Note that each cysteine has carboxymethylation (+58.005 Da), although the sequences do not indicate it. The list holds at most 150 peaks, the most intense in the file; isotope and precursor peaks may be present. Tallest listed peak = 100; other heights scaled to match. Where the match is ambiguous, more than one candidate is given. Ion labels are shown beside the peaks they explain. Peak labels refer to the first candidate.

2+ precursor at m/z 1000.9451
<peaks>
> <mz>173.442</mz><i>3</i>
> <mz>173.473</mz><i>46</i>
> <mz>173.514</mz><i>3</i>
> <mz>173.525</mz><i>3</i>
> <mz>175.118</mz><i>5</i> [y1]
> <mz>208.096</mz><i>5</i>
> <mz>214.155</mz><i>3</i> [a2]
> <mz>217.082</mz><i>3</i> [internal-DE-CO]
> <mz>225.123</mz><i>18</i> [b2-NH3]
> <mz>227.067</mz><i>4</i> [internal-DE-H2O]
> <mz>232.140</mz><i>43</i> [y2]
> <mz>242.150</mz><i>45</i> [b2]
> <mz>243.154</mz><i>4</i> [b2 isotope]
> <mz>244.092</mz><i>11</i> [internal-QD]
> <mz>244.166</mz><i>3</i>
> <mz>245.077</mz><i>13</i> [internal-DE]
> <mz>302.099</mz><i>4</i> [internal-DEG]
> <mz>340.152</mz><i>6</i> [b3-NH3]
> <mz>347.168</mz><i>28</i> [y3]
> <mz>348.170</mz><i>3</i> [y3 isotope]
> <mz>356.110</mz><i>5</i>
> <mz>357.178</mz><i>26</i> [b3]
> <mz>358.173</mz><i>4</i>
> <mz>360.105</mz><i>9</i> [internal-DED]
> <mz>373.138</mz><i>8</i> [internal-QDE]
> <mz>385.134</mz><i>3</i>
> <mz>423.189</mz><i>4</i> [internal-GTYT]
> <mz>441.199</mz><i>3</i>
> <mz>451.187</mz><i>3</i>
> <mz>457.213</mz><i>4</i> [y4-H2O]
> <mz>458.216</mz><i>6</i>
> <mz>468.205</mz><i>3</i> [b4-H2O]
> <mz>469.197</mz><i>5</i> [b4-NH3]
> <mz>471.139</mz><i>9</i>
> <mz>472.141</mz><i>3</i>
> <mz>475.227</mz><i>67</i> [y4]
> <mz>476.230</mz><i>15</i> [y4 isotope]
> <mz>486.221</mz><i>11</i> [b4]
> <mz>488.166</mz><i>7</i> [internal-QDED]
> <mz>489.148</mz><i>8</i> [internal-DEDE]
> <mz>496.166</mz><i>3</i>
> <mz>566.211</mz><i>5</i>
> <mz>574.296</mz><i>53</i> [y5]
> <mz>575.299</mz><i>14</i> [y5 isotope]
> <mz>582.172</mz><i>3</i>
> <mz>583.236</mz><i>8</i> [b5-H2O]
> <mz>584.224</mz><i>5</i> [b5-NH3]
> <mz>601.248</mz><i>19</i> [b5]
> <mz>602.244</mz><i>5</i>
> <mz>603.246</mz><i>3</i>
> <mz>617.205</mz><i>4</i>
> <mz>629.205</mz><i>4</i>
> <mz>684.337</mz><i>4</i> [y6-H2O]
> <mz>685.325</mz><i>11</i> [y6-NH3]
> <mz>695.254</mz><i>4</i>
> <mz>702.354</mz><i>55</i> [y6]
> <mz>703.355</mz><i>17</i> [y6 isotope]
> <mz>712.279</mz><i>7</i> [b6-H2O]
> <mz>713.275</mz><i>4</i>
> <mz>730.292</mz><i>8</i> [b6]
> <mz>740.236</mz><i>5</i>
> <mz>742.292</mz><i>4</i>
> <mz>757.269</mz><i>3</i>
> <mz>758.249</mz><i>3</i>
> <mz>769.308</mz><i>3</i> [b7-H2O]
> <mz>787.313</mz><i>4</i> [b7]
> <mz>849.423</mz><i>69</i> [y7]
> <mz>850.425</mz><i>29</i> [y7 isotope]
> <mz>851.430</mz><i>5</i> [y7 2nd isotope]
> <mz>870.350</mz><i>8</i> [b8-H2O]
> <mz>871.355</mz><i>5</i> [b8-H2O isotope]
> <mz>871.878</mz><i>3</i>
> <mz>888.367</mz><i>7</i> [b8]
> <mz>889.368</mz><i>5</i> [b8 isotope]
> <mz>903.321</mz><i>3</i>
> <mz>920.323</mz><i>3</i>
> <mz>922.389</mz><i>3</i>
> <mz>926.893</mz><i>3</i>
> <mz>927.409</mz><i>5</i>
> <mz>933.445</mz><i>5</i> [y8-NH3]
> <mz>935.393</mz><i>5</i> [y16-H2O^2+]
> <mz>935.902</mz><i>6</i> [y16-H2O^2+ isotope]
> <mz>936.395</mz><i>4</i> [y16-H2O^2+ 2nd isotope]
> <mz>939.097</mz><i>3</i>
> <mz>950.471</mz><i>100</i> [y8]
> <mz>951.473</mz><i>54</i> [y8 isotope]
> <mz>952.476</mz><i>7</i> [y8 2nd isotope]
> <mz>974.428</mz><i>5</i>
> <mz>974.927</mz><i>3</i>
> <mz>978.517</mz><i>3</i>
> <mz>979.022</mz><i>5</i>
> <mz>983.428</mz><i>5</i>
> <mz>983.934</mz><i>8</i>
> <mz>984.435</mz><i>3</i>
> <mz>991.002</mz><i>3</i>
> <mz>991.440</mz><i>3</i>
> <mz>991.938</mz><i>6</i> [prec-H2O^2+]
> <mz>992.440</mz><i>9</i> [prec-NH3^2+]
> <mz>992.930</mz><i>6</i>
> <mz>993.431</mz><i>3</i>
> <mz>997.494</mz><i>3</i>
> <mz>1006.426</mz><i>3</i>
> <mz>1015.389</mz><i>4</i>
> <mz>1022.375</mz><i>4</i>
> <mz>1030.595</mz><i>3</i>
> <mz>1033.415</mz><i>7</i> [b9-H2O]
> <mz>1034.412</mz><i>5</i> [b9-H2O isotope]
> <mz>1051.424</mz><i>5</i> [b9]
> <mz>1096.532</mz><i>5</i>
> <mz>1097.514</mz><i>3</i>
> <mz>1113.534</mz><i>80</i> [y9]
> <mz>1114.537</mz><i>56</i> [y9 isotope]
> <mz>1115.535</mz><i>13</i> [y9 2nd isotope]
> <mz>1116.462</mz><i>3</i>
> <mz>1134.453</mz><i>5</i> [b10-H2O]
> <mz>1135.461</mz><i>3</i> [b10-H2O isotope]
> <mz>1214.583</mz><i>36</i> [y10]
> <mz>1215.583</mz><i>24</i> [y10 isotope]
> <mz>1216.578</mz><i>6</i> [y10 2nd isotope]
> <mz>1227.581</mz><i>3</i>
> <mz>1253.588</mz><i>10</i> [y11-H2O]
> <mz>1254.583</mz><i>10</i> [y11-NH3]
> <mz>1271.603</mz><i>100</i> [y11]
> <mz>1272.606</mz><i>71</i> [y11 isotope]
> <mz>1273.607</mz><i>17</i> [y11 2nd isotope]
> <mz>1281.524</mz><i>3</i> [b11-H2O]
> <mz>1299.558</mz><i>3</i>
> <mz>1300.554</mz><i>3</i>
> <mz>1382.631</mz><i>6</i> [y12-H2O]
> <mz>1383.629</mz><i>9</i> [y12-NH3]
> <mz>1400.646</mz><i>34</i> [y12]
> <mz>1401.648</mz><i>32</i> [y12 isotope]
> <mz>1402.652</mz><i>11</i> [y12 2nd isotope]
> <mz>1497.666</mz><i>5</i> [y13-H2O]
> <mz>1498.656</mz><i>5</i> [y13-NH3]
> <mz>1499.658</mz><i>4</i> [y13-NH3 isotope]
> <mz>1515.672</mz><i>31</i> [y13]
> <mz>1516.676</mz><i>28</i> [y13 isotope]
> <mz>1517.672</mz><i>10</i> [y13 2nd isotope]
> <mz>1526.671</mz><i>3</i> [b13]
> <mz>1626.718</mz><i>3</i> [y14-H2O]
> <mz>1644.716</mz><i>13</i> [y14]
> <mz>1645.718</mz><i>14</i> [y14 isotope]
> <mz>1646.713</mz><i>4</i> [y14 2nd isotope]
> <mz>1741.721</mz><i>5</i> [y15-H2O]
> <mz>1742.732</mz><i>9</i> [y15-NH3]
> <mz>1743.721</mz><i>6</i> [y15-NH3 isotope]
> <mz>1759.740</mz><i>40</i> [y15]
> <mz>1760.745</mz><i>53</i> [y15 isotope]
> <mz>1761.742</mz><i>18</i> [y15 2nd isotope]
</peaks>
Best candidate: LQDEDEGTYTFQVQDGR - 99%
Modifications: none
Elemental formula: C84H125N23O34
Monoisotopic mass: 1999.8759 Da
Precursor mass error: -0.1 ppm
Backbone bonds with an ion: 15 of 16
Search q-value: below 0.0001

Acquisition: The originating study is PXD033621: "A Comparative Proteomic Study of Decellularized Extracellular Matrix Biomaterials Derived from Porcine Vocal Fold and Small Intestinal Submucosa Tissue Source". Sample: Sus scrofa. Sample conditions: material: vocal fold; treatment: native (not decellularized). Protease: trypsin. Source instrument: Orbitrap Fusion.